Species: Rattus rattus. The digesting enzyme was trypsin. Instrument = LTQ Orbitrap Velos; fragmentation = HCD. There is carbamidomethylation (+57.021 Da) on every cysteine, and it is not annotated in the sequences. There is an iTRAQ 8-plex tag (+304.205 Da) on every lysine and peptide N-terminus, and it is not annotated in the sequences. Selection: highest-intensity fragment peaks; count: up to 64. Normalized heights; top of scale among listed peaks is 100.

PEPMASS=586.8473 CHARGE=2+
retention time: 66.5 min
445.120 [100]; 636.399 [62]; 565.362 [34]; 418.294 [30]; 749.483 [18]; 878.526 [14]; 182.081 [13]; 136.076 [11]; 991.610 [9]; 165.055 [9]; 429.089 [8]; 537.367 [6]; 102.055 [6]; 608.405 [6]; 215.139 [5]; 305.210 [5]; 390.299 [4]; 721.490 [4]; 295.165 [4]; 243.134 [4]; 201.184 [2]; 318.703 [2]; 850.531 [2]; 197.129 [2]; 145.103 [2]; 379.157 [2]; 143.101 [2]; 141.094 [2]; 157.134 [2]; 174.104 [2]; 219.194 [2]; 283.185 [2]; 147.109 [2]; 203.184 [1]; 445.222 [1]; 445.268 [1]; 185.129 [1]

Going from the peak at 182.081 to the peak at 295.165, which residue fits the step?
The distance between the peaks is 113.084, which fits the residue mass of leucine or isoleucine (L/I), 113.084.

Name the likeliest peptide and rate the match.
LFAIEIY
Reliability: very high, 99%

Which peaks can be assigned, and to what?
636.399	b3
565.362	b2
418.294	b1
749.483	b4
878.526	b5
182.081	y1
136.076	immonium Y
991.610	b6
537.367	a2
102.055	immonium E
608.405	a3
215.139	int IE-CO
305.210	cleaved tag
390.299	a1
721.490	a4
295.165	y2
243.134	int IE
850.531	a5
157.134	int AI-CO
185.129	int AI

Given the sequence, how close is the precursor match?
The calculated m/z is 586.8471, so the error is +0.4 ppm.

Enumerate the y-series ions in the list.
y1 and y2.